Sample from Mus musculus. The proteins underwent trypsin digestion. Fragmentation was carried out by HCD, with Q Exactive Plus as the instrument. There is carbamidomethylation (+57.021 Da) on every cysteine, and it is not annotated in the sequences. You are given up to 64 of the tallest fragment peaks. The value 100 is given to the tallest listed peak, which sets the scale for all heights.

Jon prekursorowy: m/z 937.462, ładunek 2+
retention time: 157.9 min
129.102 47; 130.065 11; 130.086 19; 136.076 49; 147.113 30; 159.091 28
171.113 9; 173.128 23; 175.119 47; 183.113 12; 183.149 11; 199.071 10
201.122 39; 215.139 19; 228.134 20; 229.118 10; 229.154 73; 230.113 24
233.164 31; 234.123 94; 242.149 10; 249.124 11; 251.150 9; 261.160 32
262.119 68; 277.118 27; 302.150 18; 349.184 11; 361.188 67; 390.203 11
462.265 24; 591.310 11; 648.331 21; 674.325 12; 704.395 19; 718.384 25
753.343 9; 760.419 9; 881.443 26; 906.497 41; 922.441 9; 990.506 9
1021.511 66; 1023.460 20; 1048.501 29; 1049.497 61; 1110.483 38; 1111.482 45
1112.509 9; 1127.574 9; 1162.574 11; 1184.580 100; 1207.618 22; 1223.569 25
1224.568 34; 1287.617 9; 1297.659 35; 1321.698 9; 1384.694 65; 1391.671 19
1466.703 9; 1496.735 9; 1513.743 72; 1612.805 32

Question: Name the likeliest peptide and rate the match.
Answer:
1. NFVESLYDTTLELSSR: secure

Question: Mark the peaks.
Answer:
175.119 y1
349.184 y3
462.265 y4
591.310 y5
704.395 y6
906.497 y8
1021.511 y9
1184.580 y10
1297.659 y11
1384.694 y12
1513.743 y13
262.119 b2
361.188 b3
234.123 a2
173.128 int. SL-CO
183.113 int. SL-H2O
201.122 int. SL
215.139 int. TL
229.118 int. VE
136.076 imm(Y)

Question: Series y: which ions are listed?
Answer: y1, y3, y4, y5, y6, y8, y9, y10, y11, y12 and y13.

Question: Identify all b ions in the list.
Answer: b2 and b3.